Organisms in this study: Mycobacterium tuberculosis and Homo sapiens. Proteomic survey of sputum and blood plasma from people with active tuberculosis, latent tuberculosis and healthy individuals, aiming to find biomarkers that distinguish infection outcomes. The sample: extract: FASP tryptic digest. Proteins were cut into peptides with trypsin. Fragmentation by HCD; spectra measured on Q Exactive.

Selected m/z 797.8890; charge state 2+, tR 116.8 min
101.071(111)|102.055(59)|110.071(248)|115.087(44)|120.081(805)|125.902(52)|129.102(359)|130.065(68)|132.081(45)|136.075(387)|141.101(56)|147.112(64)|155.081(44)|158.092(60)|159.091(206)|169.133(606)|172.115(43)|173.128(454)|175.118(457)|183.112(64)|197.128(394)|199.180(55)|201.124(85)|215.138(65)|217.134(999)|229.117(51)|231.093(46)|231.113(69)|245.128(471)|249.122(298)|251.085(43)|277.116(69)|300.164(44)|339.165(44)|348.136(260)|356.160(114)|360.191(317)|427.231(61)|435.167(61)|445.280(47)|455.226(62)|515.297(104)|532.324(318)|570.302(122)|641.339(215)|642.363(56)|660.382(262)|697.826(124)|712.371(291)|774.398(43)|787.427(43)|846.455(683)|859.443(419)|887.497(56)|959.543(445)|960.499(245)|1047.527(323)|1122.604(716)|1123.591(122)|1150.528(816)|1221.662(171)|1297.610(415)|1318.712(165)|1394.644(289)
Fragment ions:
120.081 → imm F
158.092 → y1-NH3+
173.128 → a2+
175.118 → y1+
183.112 → b2-H2O+
201.124 → b2+
348.136 → int. PFC
427.231 → b4-H2O+
435.167 → int. PFCS
570.302 → y4+
641.339 → y5+
697.826 → y12++
712.371 → y6+
859.443 → y7+
960.499 → y8+
1047.527 → y9+
1150.528 → y10+
1297.610 → y11+
1394.644 → y12+
Likeliest peptide: TVPFCSTFAAFFTR
Chance of being right: 99%
PTMs: none | Monoisotopic mass: 1593.7650 Da | Bond coverage: 10 of 13 | Source protein: Transketolase (TKT, P29401) | Residues: 382-395 | Neutral mass: 1593.763 Da